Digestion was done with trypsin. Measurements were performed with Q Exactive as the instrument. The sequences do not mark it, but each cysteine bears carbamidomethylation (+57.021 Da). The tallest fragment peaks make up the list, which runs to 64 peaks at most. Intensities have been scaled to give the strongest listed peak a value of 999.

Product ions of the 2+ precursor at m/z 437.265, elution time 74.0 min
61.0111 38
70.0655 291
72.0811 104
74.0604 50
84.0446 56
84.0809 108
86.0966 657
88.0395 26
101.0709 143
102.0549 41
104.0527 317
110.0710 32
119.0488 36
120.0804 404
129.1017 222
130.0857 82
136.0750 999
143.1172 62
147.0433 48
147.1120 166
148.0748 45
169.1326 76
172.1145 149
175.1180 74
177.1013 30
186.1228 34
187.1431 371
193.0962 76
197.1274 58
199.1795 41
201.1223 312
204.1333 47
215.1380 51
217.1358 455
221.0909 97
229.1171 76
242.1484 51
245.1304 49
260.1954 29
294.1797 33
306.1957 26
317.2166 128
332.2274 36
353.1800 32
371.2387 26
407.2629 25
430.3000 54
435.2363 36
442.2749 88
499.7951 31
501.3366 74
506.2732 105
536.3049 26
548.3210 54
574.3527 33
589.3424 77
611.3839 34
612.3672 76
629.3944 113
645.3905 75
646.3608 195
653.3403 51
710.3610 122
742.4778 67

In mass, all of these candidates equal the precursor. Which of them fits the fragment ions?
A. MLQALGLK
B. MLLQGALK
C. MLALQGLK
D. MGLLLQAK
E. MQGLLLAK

A
How many b and y ions match? 8 for A, 5 for B, 6 for C, 2 for D and 2 for E.

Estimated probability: 0.99
Assignments: 86.0966 is immonium L/I; 217.1358 is a2; 104.0527 is immonium M; 129.1017 is y1-18; 147.1120 is y1; 101.0709 is immonium Q; 317.2166 is y3; 629.3944 is y6; 84.0809 is immonium K-17; 130.0857 is y1-17; 612.3672 is y6-17; 501.3366 is y5; 742.4778 is y7; 84.0446 is immonium Q-17; 430.3000 is y4; 242.1484 is ALG internal; 245.1304 is b2; 260.1954 is y2